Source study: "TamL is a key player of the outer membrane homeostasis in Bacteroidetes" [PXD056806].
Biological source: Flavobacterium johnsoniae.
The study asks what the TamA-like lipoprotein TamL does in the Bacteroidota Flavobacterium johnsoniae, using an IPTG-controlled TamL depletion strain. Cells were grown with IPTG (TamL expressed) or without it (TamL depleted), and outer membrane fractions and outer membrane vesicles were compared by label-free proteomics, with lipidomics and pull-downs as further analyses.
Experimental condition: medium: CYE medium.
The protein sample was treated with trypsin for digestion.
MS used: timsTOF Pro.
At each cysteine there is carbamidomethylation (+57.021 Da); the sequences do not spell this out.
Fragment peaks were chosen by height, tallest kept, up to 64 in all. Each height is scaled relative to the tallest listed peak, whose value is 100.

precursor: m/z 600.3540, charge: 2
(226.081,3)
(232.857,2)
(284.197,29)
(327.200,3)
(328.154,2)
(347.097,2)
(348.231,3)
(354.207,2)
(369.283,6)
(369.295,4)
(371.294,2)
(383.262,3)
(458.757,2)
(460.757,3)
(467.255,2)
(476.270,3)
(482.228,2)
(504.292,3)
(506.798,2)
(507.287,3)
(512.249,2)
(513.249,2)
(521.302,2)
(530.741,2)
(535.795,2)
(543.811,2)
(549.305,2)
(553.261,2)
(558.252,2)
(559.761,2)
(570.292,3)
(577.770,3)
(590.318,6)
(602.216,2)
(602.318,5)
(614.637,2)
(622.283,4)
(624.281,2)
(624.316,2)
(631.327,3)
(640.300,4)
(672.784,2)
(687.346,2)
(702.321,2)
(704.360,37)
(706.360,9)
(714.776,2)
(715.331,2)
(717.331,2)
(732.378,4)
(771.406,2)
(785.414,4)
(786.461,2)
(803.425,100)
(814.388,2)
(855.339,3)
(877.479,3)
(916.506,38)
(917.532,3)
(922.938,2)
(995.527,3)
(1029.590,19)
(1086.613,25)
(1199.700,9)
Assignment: IGLIVNNESIK (0.99)
PTMs: none; Monoisotopic mass: 1198.6921 Da; Error: +1.1 ppm; Cleavages seen: 7 of 10; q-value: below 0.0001; Protein match: Long-chain fatty acid transport protein (SAMN05444388_101530, A0A1M5GR50); Location: 339-349; Neutral mass: 1198.693 Da
Ion assignments:
(226.081,3) ?
(232.857,2) ?
(284.197,29) b3
(327.200,3) internal IVN
(328.154,2) ?
(347.097,2) ?
(348.231,3) ?
(354.207,2) ?
(369.283,6) ?
(369.295,4) ?
(371.294,2) ?
(383.262,3) internal GLIV
(458.757,2) y8++
(460.757,3) ?
(467.255,2) ?
(476.270,3) y4
(482.228,2) ?
(504.292,3) ?
(506.798,2) ?
(507.287,3) ?
(512.249,2) ?
(513.249,2) ?
(521.302,2) ?
(530.741,2) ?
(535.795,2) ?
(543.811,2) y10++
(549.305,2) ?
(553.261,2) ?
(558.252,2) ?
(559.761,2) ?
(570.292,3) ?
(577.770,3) ?
(590.318,6) y5
(602.216,2) ?
(602.318,5) ?
(614.637,2) ?
(622.283,4) ?
(624.281,2) ?
(624.316,2) ?
(631.327,3) ?
(640.300,4) ?
(672.784,2) ?
(687.346,2) ?
(702.321,2) ?
(704.360,37) y6
(706.360,9) ?
(714.776,2) ?
(715.331,2) ?
(717.331,2) ?
(732.378,4) ?
(771.406,2) ?
(785.414,4) y7-H2O
(786.461,2) ?
(803.425,100) y7
(814.388,2) ?
(855.339,3) ?
(877.479,3) ?
(916.506,38) y8
(917.532,3) ?
(922.938,2) ?
(995.527,3) ?
(1029.590,19) y9
(1086.613,25) y10
(1199.700,9) precursor